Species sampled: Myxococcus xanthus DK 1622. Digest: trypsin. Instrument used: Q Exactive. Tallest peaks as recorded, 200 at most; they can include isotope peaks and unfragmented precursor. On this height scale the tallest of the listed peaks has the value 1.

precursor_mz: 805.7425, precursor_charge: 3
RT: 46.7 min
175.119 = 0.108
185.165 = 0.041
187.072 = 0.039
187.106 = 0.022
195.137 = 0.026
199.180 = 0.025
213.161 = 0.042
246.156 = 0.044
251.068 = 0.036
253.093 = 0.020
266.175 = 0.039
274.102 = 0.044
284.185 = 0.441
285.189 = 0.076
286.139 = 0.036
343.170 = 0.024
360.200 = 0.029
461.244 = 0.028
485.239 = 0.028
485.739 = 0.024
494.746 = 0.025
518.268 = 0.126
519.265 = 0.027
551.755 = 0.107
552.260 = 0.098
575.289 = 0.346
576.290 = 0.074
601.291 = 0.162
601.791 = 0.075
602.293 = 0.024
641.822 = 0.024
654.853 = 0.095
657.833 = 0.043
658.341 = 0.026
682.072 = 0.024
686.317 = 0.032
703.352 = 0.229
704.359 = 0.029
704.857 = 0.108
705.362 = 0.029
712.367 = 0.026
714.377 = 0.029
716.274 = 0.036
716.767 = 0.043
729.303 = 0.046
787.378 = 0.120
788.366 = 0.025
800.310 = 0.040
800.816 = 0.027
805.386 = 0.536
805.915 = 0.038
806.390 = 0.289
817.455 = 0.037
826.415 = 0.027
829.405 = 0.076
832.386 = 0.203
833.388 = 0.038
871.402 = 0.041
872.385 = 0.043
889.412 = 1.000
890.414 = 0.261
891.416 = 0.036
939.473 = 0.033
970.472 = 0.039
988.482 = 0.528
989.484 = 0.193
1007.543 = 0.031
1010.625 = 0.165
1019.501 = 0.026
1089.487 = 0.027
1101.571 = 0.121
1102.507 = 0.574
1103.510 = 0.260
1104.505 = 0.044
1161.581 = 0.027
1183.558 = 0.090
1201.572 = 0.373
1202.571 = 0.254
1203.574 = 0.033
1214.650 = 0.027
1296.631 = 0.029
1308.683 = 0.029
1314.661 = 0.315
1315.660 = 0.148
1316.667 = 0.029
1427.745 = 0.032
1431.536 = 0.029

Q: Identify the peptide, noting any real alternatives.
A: LPYPEGTASADVLIVGEQGGTNAR (confidence 0.99)

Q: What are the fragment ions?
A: 175.119 (y1) | 185.165 (internal-VL-CO) | 187.072 (internal-EG) | 213.161 (internal-VL) | 246.156 (y2) | 274.102 (internal-SAD) | 286.139 (internal-ADV) | 343.170 (y3-NH3) | 360.200 (y3) | 461.244 (y4) | 494.746 (y10^2) | 518.268 (y5) | 575.289 (y6) | 576.290 (y6 isotope) | 686.317 (y7-NH3) | 703.352 (y7) | 704.359 (y7 isotope) | 829.405 (b8) | 832.386 (y8) | 833.388 (y8 isotope) | 871.402 (y9-H2O) | 872.385 (y9-NH3) | 889.412 (y9) | 890.414 (y9 isotope) | 891.416 (y9 2nd isotope) | 970.472 (y10-H2O) | 988.482 (y10) | 989.484 (y10 isotope) | 1101.571 (y11) | 1102.507 (b11) | 1103.510 (b11 isotope) | 1104.505 (b11 2nd isotope) | 1183.558 (b12-H2O) | 1201.572 (b12) | 1202.571 (b12 isotope) | 1203.574 (b12 2nd isotope) | 1214.650 (y12) | 1314.661 (b13) | 1315.660 (b13 isotope) | 1316.667 (b13 2nd isotope) | 1427.745 (b14)

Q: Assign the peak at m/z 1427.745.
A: What appears at m/z 1427.745 is b14, namely the first 14 residues (LPYPEGTASADVLI), charge 1+.